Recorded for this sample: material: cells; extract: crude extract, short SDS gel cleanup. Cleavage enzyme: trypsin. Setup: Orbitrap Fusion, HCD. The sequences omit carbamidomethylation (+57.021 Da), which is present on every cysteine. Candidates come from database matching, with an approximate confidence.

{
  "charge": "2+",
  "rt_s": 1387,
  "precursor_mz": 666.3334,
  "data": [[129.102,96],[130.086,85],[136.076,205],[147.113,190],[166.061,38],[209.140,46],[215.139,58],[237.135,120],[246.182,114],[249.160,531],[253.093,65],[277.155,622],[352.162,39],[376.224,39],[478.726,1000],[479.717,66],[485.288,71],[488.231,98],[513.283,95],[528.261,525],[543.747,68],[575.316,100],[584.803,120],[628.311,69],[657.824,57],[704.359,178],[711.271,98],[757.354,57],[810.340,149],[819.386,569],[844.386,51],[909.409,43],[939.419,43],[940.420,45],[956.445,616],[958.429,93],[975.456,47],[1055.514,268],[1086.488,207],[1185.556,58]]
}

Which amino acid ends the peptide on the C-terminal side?
Lysine, symbol K.

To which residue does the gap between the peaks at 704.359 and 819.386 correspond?
The residue mass of aspartate (D) is 115.027, which matches the gap of 115.027.

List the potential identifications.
{"YLVHDESNQVK": 0.99}

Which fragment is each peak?
y8²⁺: 478.726
b2: 277.155
y8: 956.445
y7: 819.386
a2: 249.160
y9²⁺: 528.261
y9: 1055.514
b9: 1086.488
Y immonium: 136.076
y1: 147.113
y6: 704.359
int VH: 237.135
y10²⁺: 584.803
y2: 246.182
y5: 575.316
y1-H2O: 129.102
b4: 513.283
b8: 958.429
y1-NH3: 130.086
a4: 485.288
b5: 628.311
b9²⁺: 543.747
b8²⁺: 479.717
int HD: 253.093
b10: 1185.556
b6: 757.354
p-NH3²⁺: 657.824
b7: 844.386
int VH-CO: 209.140
b8-H2O: 940.420
y8-NH3: 939.419
int VHD: 352.162
b3: 376.224